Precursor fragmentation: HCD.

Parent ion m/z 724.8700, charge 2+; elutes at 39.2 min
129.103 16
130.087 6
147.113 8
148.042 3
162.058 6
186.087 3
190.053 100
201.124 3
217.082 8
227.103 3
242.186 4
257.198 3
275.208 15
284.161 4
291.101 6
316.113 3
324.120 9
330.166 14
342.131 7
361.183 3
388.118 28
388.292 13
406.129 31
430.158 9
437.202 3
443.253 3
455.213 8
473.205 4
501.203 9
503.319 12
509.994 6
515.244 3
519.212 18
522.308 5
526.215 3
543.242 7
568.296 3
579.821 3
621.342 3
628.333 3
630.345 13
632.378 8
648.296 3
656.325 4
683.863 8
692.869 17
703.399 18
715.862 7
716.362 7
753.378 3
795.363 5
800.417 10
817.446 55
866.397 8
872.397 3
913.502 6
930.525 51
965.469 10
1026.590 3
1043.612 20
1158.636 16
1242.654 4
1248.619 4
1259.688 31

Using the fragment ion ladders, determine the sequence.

The precursor ion at m/z 724.8700 carries charge 2+, so its neutral mass is 1447.725 Da.

The y series is read from the C-terminus and starts from water plus a proton (19.018):
y1 147.113: +128.095 = K
y2 275.208: +128.095 = K
y3 388.292: +113.084 = L/I
y4 503.319: +115.027 = D
y6 703.399: +200.080 = possibly A + E (order not shown)
y7 817.446: +114.047 = N
y8 930.525: +113.079 = L/I
y9 1043.612: +113.087 = L/I
y10 1158.636: +115.024 = D
y11 1259.688: +101.052 = T
Beyond the last y ion, up to the whole peptide (MH+): 189.04 = M(+15.99) with the terminal +42.01

With a proton (1.007) as the starting point, the b ladder from the N-terminus reads:
b1 190.053: +189.046 = M(+15.99) with the terminal +42.01
b2 291.101: +101.048 = T
b3 406.129: +115.028 = D
b4 519.212: +113.083 = L/I

That gives (+42.01)-M(+15.99)TDLLN[200.080]DLKK; these steps do not settle the rest. L = Leu or Ile.

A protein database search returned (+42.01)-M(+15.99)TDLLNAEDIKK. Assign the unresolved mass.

Gap 200.080 -> AE (200.080)
Peptide mass: 1447.723 Da (calculated).

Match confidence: 99%
Fragment annotation: b1 at 190.053, y7 at 817.446, y8 at 930.525, b3 at 406.129, y11 at 1259.688, b3-18 at 388.118, y9 at 1043.612, y6 at 703.399, b4 at 519.212, p-64(2+) at 692.869, y1-18 at 129.103, y10 at 1158.636, y2 at 275.208, internal TDL at 330.166, y3 at 388.292, y11(2+) at 630.345, y4 at 503.319, y7-17 at 800.417, internal NAED at 430.158, b4-18 at 501.203, y1 at 147.113, b4-64 at 455.213, internal TD at 217.082, b3-64 at 342.131, p-17(2+) at 716.362, p-18(2+) at 715.862, y8-17 at 913.502, y1-17 at 130.087, b2 at 291.101, a1 at 162.058, y9(2+) at 522.308, y11-17 at 1242.654, internal IK at 242.186, y11-18(2+) at 621.342, y10(2+) at 579.821, b2-64 at 227.103, y2-18 at 257.198, y9-17 at 1026.590, b7-64 at 753.378, b5-64 at 568.296, internal AED at 316.113, internal NA at 186.087, internal TDLL at 443.253